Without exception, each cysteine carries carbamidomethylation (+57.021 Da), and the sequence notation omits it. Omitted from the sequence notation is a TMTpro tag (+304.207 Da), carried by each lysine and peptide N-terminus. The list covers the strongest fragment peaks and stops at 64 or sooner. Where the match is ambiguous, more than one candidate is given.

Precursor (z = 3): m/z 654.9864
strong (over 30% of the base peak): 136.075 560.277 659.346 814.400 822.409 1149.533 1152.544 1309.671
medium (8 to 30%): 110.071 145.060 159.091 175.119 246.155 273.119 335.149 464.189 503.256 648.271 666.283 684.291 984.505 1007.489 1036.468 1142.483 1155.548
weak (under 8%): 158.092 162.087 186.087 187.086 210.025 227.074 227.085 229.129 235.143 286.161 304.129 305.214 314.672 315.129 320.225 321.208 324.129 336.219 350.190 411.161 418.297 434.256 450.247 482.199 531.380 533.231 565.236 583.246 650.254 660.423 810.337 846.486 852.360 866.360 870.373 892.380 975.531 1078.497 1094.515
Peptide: EHGADIGLAFDGDADR (prob. 98%)
Modified residues: only the fixed ones; Elemental formula: C77[13C]7H128N22[15N]2O30; Intensity explained: 17%; Bond coverage: 10 of 15; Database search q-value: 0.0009; Measured neutral mass: 1961.937 Da
Annotation: {"b5": 814.400, "y1": 175.119, "b7": 984.505, "immonium H": 110.071, "y10": 1036.468, "y2-NH3": 273.119, "b4^2": 350.190, "y8": 866.360, "y5": 533.231, "cleaved tag": 305.214, "b2^2": 286.161, "b3^2": 314.672, "y1-NH3": 158.092, "b1": 434.256}

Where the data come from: The peptides come from proteins digested with trypsin. Data were collected on Orbitrap Exploris 480. The peak lists were processed by MaxQuant, which moves fragments of known charge to their 1+ m/z.